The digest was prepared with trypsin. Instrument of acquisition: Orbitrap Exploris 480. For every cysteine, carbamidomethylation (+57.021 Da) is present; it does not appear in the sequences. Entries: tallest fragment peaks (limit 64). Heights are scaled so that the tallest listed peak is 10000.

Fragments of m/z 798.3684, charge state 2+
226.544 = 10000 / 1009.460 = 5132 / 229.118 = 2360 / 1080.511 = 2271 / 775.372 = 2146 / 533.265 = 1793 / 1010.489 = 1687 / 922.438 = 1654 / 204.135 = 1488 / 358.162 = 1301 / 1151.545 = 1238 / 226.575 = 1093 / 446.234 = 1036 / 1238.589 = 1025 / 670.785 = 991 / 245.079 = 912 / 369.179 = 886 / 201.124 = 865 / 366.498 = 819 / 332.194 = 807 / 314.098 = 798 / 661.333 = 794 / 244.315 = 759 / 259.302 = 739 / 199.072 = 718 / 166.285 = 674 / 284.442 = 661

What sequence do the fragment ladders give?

The precursor appears at m/z 798.3684 with charge 2+; its neutral mass is 1594.722 Da.

From the C-terminus, the y series, with water plus one proton (19.018) as its origin:
y2 204.135: +185.117 = a gap that could be G + K
y3 332.194: +128.059 = Q
y4 446.234: +114.040 = N
y5 533.265: +87.031 = S
y6 661.333: +128.068 = Q
y7 775.372: +114.039 = N
y8 922.438: +147.066 = F
y9 1009.460: +87.022 = S
y10 1080.511: +71.051 = A
y11 1151.545: +71.034 = A
y12 1238.589: +87.044 = S
Beyond the last y ion, up to the whole peptide (MH+): 357.14 = a stretch that the mass alone does not identify

In the b series, reading runs from the N-terminus and begins at a proton (1.007):
b2 229.118: +228.111 = a gap that could be D + L/I, or E + V, or M + P
b3 358.162: +129.044 = E

Result: <gap 228.111>ESAASFNQSNQ<gap 185.117>, incomplete where a mass is shown.

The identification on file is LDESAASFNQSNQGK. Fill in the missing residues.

228.111 Da is LD, whose residues add up to 228.111.
185.117 Da is GK, whose residues add up to 185.116.
Whole peptide: calculated 1594.722 Da, measured 1594.722.

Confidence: confident
Matched peaks: a2 (201.124), y2 (204.135), b2 (229.118), int(DE) (245.079), y3 (332.194), b3 (358.162), y4 (446.234), y5 (533.265), y6 (661.333), y7 (775.372), y8 (922.438), y9 (1009.460), y10 (1080.511), y11 (1151.545), y12 (1238.589)